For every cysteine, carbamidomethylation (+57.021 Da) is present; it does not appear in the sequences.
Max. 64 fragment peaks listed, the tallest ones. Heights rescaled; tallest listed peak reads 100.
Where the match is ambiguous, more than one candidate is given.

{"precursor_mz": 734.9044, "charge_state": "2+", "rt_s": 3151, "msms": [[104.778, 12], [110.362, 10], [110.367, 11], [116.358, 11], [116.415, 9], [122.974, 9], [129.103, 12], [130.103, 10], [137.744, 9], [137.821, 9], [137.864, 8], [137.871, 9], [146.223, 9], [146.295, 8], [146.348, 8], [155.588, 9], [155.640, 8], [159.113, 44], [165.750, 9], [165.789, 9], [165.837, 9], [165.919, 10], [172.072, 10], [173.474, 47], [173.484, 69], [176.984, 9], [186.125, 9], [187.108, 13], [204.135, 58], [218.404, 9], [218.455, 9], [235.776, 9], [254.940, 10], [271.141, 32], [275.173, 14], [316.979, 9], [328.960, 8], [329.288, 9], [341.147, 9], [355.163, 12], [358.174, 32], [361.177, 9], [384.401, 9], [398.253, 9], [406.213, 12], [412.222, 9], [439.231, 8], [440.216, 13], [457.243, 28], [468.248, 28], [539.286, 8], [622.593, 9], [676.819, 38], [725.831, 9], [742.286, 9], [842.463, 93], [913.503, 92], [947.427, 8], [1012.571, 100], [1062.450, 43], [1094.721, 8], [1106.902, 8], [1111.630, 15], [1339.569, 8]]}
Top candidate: SVGNVVAPQEIIDK, 0.90
Mods: none; Backbone bonds with an ion: 5 of 13; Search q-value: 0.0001; Organism: Nitratidesulfovibrio vulgaris; Neutral mass: 1467.794 Da; Residues whose order the peaks leave open: S1-V2, G3-N4, P8-K14
Fragment matches: 129.103 (y1-H2O) | 159.113 (a2) | 187.108 (b2) | 271.141 (int(VGN)) | 341.147 (b4-NH3) | 355.163 (int(PQE)) | 358.174 (b4) | 439.231 (b5-H2O) | 440.216 (b5-NH3) | 457.243 (b5) | 468.248 (int(PQEI)) | 539.286 (b6-NH3) | 842.463 (y7) | 913.503 (y8) | 1012.571 (y9) | 1111.630 (y10)

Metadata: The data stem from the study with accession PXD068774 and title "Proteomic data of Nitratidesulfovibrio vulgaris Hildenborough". Taxon: Nitratidesulfovibrio vulgaris str. Hildenborough. Recorded for this sample: strain: Hildenborough DSM 644; material: whole cell pellet; treatment: no sulfamethoxazole; dose: 0 µM; medium: hydrogen, acetate, sulfate; time: day 31, late stationary phase; extract: tryptic digest of crude extract. Proteins were digested with trypsin. Instrument used: Orbitrap Fusion. Fragmentation used: HCD.